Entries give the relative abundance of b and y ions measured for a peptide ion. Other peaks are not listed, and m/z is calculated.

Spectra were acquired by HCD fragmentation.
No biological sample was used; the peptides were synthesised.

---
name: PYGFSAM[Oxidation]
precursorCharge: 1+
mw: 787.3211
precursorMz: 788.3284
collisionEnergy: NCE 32
mzs: [166.053, 237.090, 261.123, 318.145, 324.122, 465.213, 471.191, 528.212, 552.245, 623.282]
intensities: [76, 40, 54, 100, 32, 33, 15, 12, 29, 14]
assignment: ["y1", "y2", "b2", "b3", "y3", "b4", "y4", "y5", "b5", "b6"]

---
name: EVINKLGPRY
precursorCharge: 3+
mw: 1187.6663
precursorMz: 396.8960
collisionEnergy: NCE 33
mzs: [182.081, 218.121, 229.118, 338.182, 367.221, 424.243, 435.235, 480.785, 492.257, 605.341, 733.436, 847.478]
intensities: [9, 3, 2, 3, 12, 19, 24, 7, 100, 69, 19, 11]
assignment: ["y1", "y3++", "b2", "y2", "y6++", "y7++", "y3", "y8++", "y4", "y5", "y6", "y7"]

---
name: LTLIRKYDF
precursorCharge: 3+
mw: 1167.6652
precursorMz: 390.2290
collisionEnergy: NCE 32
mzs: [166.086, 215.139, 281.113, 421.232, 477.774, 528.298, 572.271, 728.373, 841.457, 954.541]
intensities: [41, 35, 23, 13, 34, 44, 10, 29, 100, 12]
assignment: ["y1", "b2", "y2", "y6++", "y7++", "y8++", "y4", "y5", "y6", "y7"]

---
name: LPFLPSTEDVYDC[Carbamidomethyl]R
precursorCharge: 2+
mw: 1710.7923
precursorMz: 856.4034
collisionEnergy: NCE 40
mzs: [175.119, 211.144, 335.150, 358.213, 450.177, 471.297, 613.240, 712.308, 827.335, 956.378, 1057.426, 1144.458, 1241.510, 1354.594, 1501.663]
intensities: [9, 48, 100, 36, 5, 6, 4, 17, 5, 2, 3, 6, 28, 3, 3]
assignment: ["y1", "b2", "y2", "b3", "y3", "b4", "y4", "y5", "y6", "y7", "y8", "y9", "y10", "y11", "y12"]

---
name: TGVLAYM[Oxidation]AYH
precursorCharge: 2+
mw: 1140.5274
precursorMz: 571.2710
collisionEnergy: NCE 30
mzs: [156.077, 159.076, 258.145, 319.140, 350.642, 371.229, 390.177, 442.266, 442.702, 492.236, 537.213, 700.276, 771.313, 884.397, 983.466, 1040.487]
intensities: [24, 41, 100, 20, 6, 11, 16, 7, 15, 3, 15, 64, 95, 81, 6, 4]
assignment: ["y1", "b2", "b3", "y2", "y5++", "b4", "y3", "b5", "y7++", "y8++", "y4", "y5", "y6", "y7", "y8", "y9"]

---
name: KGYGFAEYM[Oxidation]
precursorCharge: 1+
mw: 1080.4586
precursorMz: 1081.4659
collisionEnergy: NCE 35
mzs: [166.053, 186.124, 329.117, 349.187, 406.208, 458.159, 529.196, 553.277, 624.314, 676.265, 733.286, 753.357, 896.349, 916.420, 953.371]
intensities: [52, 11, 84, 37, 29, 5, 9, 86, 84, 4, 4, 100, 2, 51, 3]
assignment: ["y1", "b2", "y2", "b3", "b4", "y3", "y4", "b5", "b6", "y5", "y6", "b7", "y7", "b8", "y8"]

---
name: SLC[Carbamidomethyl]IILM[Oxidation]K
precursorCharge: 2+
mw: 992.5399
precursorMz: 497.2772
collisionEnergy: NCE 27
mzs: [147.113, 201.123, 294.148, 361.154, 397.219, 407.232, 453.761, 474.238, 520.316, 587.322, 633.400, 793.431]
intensities: [5, 33, 14, 21, 51, 24, 8, 5, 35, 2, 40, 100]
assignment: ["y1", "b2", "y2", "b3", "y6++", "y3", "y7++", "b4", "y4", "b5", "y5", "y6"]

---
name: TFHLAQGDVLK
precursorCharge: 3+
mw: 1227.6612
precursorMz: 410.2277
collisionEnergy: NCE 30
mzs: [147.113, 260.197, 359.265, 386.182, 490.780, 499.266, 531.314, 564.314, 570.303, 659.372, 730.409, 843.493]
intensities: [100, 52, 28, 72, 13, 30, 75, 8, 27, 13, 10, 11]
assignment: ["y1", "y2", "y3", "b3", "y9++", "b4", "y5", "y10++", "b5", "y6", "y7", "y8"]

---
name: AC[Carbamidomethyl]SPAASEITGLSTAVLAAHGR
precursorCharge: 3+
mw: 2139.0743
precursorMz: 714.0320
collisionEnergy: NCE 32
mzs: [175.119, 232.075, 232.140, 312.682, 319.107, 362.217, 369.199, 397.735, 440.236, 448.259, 491.775, 511.274, 548.317, 558.234, 576.828, 624.358, 627.352, 683.894, 723.426, 748.415, 791.931, 794.463, 827.450, 862.968, 895.511, 911.495, 955.010, 982.543, 1045.462, 1095.627, 1152.648, 1253.696, 1366.780, 1495.823, 1582.855]
intensities: [29, 70, 24, 9, 24, 6, 41, 4, 53, 5, 11, 100, 4, 5, 12, 97, 29, 17, 75, 10, 22, 50, 25, 9, 45, 69, 24, 88, 7, 19, 56, 60, 18, 3, 6]
assignment: ["y1", "b2", "y2", "y6++", "b3", "y7++", "y3", "y8++", "y4", "y9++", "y10++", "y5", "y11++", "b6", "y12++", "y6", "y13++", "y14++", "y7", "y15++", "y16++", "y8", "y17++", "y18++", "y9", "y19++", "y20++", "y10", "b11", "y11", "y12", "y13", "y14", "y15", "y16"]

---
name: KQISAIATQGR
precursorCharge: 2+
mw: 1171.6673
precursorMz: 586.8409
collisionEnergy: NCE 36
mzs: [175.119, 232.140, 257.161, 360.199, 370.245, 457.277, 461.247, 528.314, 532.284, 641.398, 645.368, 716.405, 803.437, 916.521, 1044.580]
intensities: [6, 2, 13, 5, 10, 1, 8, 5, 26, 1, 23, 26, 100, 100, 38]
assignment: ["y1", "y2", "b2", "y3", "b3", "b4", "y4", "b5", "y5", "b6", "y6", "y7", "y8", "y9", "y10"]

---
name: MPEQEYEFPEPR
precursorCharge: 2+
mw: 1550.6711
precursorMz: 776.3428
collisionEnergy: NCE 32
mzs: [175.119, 229.101, 272.172, 358.143, 401.214, 486.202, 498.267, 597.775, 615.244, 645.336, 710.823, 774.378, 778.308, 907.350, 937.441, 1054.419, 1066.484, 1194.543, 1280.514, 1323.585, 1420.638]
intensities: [8, 15, 100, 38, 5, 14, 67, 2, 13, 65, 43, 42, 3, 5, 70, 3, 54, 43, 2, 41, 16]
assignment: ["y1", "b2", "y2", "b3", "y3", "b4", "y4", "y9++", "b5", "y5", "y11++", "y6", "b6", "b7", "y7", "b8", "y8", "y9", "b10", "y10", "y11"]

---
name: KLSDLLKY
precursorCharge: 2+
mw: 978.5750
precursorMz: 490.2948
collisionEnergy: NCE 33
mzs: [182.081, 242.186, 310.176, 329.218, 423.260, 444.245, 557.329, 651.371, 670.413, 738.403, 798.508, 851.487]
intensities: [100, 39, 77, 6, 10, 19, 32, 3, 55, 45, 16, 29]
assignment: ["y1", "b2", "y2", "b3", "y3", "b4", "b5", "y5", "b6", "y6", "b7", "y7"]